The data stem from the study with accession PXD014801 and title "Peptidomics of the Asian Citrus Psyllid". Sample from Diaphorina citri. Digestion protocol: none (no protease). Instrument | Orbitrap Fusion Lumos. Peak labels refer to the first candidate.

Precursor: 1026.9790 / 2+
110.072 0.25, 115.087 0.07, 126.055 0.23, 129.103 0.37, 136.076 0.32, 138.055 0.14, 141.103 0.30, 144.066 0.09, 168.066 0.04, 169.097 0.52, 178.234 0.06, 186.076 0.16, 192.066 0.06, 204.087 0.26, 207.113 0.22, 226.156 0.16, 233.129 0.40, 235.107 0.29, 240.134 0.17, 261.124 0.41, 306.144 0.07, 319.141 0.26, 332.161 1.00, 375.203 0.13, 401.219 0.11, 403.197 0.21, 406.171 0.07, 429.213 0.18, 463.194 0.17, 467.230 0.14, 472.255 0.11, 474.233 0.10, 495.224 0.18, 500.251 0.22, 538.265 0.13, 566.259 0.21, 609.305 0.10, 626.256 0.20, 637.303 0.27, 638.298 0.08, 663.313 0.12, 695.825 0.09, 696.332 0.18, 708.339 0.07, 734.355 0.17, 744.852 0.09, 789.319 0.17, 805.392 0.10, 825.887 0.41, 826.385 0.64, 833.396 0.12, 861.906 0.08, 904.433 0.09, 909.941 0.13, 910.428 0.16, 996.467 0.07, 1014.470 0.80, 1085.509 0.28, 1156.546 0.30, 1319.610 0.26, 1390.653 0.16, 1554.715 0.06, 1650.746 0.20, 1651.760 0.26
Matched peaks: y2 +HY (319.141), y3 +S (406.171), y4 +G (463.194), y5 +Y (626.256), y6 +Y (789.319), y8 +PK (1014.470), y9 +A (1085.509), y10 +A (1156.546), y11 +Y (1319.610), y12 +A (1390.653), y12++ (695.825), y14 +PY (1650.746), y14++ (825.887), y16++ +PA (909.941), b2 +YA (235.107), b3 +P (332.161), b4 +A (403.197), b5 +P (500.251), b6 +Y (663.313), b7 +A (734.355), y8-H2O (996.467), a2 (207.113), a4 (375.203), a5 (472.255), int. AP-CO (141.103), int. AP (169.097), int. PK (226.156), int. PY-CO (233.129), int. APA (240.134), int. PY (261.124), int. AYA (306.144), int. PAPY (429.213), int. PYAY (495.224), int. PYAYA (566.259), int. PKYYG (609.305), int. PYAYAA (637.303), int. PKYYGS (696.332), imm(H) (110.072), imm(Y) (136.076), y14++ isotope (826.385), y14 isotope (1651.760)
Suggested sequence: YAPAPYAYAAPKYYGSHY
Confidence: near certain, 99%
Also possible: none in contention
Mods: none; Elemental formula: C101H129N21O26; Calculated mass: 2051.9418 Da; Precursor error: +0.8 ppm; Share of listed intensity explained: 79%; Bond coverage: 14 of 17; Observed mass: 2051.943 Da; Order not fixed by the main ion series: Y1-A2, P11-K12, H17-Y18